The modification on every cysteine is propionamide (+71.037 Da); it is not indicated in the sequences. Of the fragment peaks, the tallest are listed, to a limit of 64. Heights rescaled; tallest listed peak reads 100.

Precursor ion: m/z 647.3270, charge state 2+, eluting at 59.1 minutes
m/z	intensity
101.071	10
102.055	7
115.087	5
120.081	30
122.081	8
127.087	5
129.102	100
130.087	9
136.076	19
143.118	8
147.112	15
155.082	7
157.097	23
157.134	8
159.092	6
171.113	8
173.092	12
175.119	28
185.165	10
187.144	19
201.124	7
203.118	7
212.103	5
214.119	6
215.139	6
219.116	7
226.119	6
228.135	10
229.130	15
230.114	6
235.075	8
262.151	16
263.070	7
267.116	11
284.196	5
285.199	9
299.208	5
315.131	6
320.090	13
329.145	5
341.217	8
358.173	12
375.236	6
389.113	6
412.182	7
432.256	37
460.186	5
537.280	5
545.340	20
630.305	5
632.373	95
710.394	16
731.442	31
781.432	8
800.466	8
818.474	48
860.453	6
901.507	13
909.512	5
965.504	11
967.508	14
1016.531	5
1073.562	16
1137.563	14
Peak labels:
175.12: y1 +R
262.15: y2 +S
375.24: y3 +L
432.26: y4 +G
545.34: y5 +L
632.37: y6 +S
731.44: y7 +V
818.47: y8 +S
965.50: y9 +M[+15.9949]
1137.56: y11 +GD
157.10: b2 +GV
214.12: b3 +G
329.15: b4 +D
800.47: y8-H2O
901.51: y9-CH4SO
1016.53: y10-CH4SO
1073.56: y11-CH4SO
412.18: b5-CH4SO
129.10: a2
143.12: internal LG-CO
171.11: internal LG
201.12: internal SL
235.08: internal M[+15.9949]S
263.07: internal DM[+15.9949]
284.20: internal LGL
320.09: internal GDM[+15.9949]
Suggested sequence: GVGDM[+15.9949]SVSLGLSR
Estimated probability: 99%
Modified residues: oxidation on M5 | Formula: C52H92N16O20S | Calculated mass: 1292.6395 Da | Matched intensity: 61% | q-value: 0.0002 | Source protein: UBC core domain-containing protein (PANT1444_LOCUS11090, A0A7S0ENE2) | Location: 27-39 | Measured neutral mass: 1292.639 Da | Order not fixed by the main ion series: G1-V2

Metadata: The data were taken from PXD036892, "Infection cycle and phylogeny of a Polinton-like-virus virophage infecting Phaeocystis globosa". Sample conditions: method: Q Exactive HF. Peptides were produced with trypsin as the protease. Ion dissociation was performed by HCD.